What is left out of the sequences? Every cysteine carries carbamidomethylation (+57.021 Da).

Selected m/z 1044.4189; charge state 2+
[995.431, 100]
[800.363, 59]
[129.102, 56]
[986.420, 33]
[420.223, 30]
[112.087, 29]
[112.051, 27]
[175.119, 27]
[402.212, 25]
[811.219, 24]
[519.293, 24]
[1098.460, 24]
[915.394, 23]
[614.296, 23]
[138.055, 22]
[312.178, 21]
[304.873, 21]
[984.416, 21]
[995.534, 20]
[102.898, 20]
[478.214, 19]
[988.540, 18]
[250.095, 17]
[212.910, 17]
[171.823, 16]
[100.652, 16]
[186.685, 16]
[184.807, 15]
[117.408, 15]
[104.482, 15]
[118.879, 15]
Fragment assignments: 175.119 = y(1); 312.178 = y(2); 614.296 = y(5); 800.363 = y(7); 915.394 = y(8); 420.223 = b(4); 519.293 = b(5); 984.416 = y(9)-98; 1098.460 = y(10)-98; 402.212 = b(4)-18; 995.431 = prec-98^2+; 112.087 = imm(R-17)
Candidates:
#1 AGKYVDEENS(ph)DGETSNHR (99%)
Modifications: phosphorylation on S10; Formula: C80H123N26O38P; Monoisotopic mass: 2086.8229 Da; Precursor mass error: +0.2 ppm; Explained intensity: 50%; Organism: Homo sapiens

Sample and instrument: Source organism: Homo sapiens. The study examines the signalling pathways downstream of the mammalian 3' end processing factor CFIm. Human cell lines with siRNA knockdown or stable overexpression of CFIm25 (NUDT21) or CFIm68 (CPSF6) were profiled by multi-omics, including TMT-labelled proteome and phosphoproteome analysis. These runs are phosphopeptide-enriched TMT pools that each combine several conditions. The mass spectrometer was Q Exactive HF.